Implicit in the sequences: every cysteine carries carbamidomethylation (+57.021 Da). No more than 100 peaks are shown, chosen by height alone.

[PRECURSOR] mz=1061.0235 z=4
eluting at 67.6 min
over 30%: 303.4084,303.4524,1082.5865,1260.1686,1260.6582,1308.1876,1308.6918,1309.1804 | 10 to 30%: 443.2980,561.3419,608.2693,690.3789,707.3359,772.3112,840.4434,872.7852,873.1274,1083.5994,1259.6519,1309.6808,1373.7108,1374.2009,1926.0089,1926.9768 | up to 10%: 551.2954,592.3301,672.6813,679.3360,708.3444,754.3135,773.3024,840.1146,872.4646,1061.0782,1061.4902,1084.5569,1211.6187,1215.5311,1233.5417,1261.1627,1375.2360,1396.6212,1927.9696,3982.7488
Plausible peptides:
1. SNDGNTSIPEFAYVMPPPAVVEPTLESQSTPSPTEQPAKK (confidence 0.60)
Matched peaks: y4 at 443.2980; internal PPPAVV at 561.3419; y11++ at 592.3301; b8-NH3 at 772.3112; y24+++ at 840.1146; y24+++ M+1 at 840.4434; y25+++ at 872.4646; y10 at 1082.5865; y10 M+1 at 1083.5994; b12-H2O at 1215.5311; b12 at 1233.5417; y24++ at 1259.6519; y25++ at 1308.1876; y25++ M+1 at 1308.6918; y26++ at 1373.7108; y26++ M+1 at 1374.2009; b13 at 1396.6212; y18 at 1926.0089

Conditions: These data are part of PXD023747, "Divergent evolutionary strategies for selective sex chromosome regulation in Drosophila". Species: Drosophila virilis. FLAG pull-down; on-bead trypsin digestion, reduction, alkylation, desalting; Ultimate 3000 nanoLC, 15 cm ReproSil C18-AQ column, 50-min acetonitrile gradient; Q Exactive HF, data-dependent top-10 acquisition, label-free. Sample details: treatment: FLAG pull-down of MSL2vir-FLAG; extract: anti-FLAG affinity purification, on-bead tryptic digest. The peptides result from digestion with trypsin. Instrument: Q Exactive HF, HCD.